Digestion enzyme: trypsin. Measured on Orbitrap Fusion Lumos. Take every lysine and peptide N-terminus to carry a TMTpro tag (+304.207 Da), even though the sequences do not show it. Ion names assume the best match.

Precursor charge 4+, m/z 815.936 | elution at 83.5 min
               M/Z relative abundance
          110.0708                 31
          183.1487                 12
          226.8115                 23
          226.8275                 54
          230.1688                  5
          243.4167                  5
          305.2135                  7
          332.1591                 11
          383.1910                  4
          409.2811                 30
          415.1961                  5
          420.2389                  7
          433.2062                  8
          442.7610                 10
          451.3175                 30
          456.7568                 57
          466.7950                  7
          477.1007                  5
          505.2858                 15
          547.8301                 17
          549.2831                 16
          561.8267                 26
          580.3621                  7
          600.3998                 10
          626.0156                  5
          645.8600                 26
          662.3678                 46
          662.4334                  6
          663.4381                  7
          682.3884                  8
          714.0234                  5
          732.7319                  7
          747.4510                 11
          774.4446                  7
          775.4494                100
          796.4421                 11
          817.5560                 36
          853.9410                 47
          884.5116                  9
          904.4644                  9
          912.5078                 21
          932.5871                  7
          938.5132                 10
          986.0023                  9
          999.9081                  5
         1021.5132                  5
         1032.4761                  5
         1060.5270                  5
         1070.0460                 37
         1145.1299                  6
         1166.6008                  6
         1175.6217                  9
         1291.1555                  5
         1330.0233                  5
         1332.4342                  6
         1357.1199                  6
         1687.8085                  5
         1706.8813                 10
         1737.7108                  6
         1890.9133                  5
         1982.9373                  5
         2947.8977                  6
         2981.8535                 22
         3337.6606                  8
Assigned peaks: 451.3175 y1; 817.5560 y4; 409.2811 y4++; 932.5871 y5; 466.7950 y5++; 1706.8813 y12; 853.9410 y12++; 904.4644 y13++; 1021.5132 y15++; 1070.0460 y16++; 420.2389 b1; 549.2831 b2; 662.3678 b3; 775.4494 b4; 912.5078 b5; 456.7568 b5++; 505.2858 b6++; 561.8267 b7++; 986.0023 b15++; 1166.6008 y18-NH3++; 747.4510 a4; 884.5116 a5; 332.1591 internal PAY; 433.2062 internal PAYT; 110.0708 imm. H; 305.2135 whole tag
Interpretation: DEIIHPLPAYTPGFDGWDDPLRK
Confidence: 99%
Elemental formula: C139[13C]14H228N32[15N]4O42
Theoretical neutral mass: 3259.7163 Da
Measured neutral mass: 3259.715 Da
Residues whose order the peaks leave open: A9-Y10, P12-D15, G16-D18, P20-R22